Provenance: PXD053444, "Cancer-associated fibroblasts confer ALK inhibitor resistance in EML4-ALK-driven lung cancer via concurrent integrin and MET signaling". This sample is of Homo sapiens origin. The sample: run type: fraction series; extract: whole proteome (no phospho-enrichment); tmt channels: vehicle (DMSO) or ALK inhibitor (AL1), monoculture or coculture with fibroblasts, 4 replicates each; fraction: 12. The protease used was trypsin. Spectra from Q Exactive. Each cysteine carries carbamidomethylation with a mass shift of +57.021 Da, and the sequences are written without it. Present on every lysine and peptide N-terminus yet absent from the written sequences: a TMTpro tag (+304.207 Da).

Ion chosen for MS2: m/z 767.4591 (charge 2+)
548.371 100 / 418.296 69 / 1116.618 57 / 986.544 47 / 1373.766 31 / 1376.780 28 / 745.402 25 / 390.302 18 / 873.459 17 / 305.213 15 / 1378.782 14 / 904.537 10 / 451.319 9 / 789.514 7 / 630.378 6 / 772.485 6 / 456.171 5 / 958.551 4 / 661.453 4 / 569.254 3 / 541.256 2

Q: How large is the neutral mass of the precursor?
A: 1532.904 Da, i.e. (m/z − 1.00728) × 2.

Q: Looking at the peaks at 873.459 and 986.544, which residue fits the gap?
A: gap=113.085; residue=leucine or isoleucine (L/I); residue mass=113.084

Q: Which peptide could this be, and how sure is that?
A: LPDDQIPK
Estimated confidence: 0.99

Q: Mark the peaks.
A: 451.319 y1, 548.371 y2, 661.453 y3, 789.514 y4, 904.537 y5, 1116.618 y7, 418.296 b1, 630.378 b3, 745.402 b4, 873.459 b5, 986.544 b6, 772.485 y4-NH3, 390.302 a1, 958.551 a6, 456.171 int PDDQ, 569.254 int PDDQI, 305.213 intact tag

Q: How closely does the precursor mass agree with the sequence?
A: Compared with the calculated m/z (767.4602), the error amounts to -1.5 ppm.

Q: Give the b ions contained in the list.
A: b1, b3, b4, b5 and b6.

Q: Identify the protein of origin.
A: ATP-dependent 6-phosphofructokinase, platelet type (PFKP, Q01813), residues 401 to 408.